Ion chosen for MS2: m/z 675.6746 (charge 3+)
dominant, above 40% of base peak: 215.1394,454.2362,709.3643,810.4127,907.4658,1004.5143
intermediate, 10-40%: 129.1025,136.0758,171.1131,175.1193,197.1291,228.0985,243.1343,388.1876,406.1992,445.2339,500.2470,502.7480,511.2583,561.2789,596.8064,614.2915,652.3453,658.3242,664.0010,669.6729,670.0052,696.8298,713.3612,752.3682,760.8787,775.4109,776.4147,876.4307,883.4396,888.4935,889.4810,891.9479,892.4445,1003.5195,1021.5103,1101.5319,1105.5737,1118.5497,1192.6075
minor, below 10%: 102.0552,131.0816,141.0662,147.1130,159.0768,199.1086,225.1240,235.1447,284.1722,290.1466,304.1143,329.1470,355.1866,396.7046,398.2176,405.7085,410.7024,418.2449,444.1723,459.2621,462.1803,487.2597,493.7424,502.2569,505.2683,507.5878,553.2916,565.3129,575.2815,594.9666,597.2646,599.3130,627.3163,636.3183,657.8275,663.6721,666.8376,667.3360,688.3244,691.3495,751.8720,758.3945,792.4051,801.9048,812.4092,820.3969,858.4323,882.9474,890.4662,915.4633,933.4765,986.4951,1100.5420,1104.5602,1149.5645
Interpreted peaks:
ion	m/z
a1	102.0552
Imm-Y	136.0758
int(PT-28)	171.1131
y1	175.1193
int(PT)	199.1086
a2	215.1394
b2-18	225.1240
b2	243.1343
y2	290.1466
y6^2	355.1866
b3-18	388.1876
y7-18^2	396.7046
y7^2	405.7085
b3	406.1992
y3	418.2449
y8-18^2	445.2339
y8^2	454.2362
b4-18	487.2597
y9-18^2	502.2569
b4	505.2683
y9^2	511.2583
y4	565.3129
y11^2	575.2815
y16^3	594.9666
y5	652.3453
precursor-18^3	669.6729
precursor-17^3	670.0052
y13-17^2	688.3244
y6-18	691.3495
y13^2	696.8298
y6	709.3643
y14-18^2	751.8720
y14-17^2	752.3682
y14^2	760.8787
y7-18	792.4051
y15-17^2	801.9048
y7	810.4127
b7-18	858.4323
y16-18^2	882.9474
y16-17^2	883.4396
y16^2	891.9479
y16^2 isotope	892.4445
y8	907.4658
b8-18	915.4633
b8	933.4765
b9-18	986.4951
b9	1004.5143
y9	1021.5103
b10-18	1100.5420
b10-17	1101.5319
b10	1118.5497
y11	1149.5645
Ranked matches:
#1 ELYVKNEGANPTGSFKDR, 99%
Precursor mass error: +2.8 ppm; Intensity explained: 67%; Bond coverage: 15 of 17; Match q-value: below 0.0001; From protein: Threonine synthase (thrC, Q6M0Y3); Residues: 91-108; Protein's organism: Methanococcus maripaludis; Measured neutral mass: 2024.002 Da
Another precursor seems to contribute: GTSTDITLYNHK, 2+, precursor 675.34. Ions: y1 147.1130, b2 159.0768, y2 284.1722, y3 398.2176, y4 561.2789, y6 775.4109, y7 888.4935, y8 1003.5195

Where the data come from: Species listed for the study: Nitratidesulfovibrio vulgaris str. Hildenborough and Methanococcus maripaludis S2. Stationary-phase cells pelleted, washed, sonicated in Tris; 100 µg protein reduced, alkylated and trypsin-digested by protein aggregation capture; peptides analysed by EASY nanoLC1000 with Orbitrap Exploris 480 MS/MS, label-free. Experimental condition: treatment: monoculture; material: whole cells; medium: CCMA medium, anaerobic, 37 °C; time: stationary phase. Protease for the digest: trypsin. Instrument: Orbitrap Exploris 480, HCD.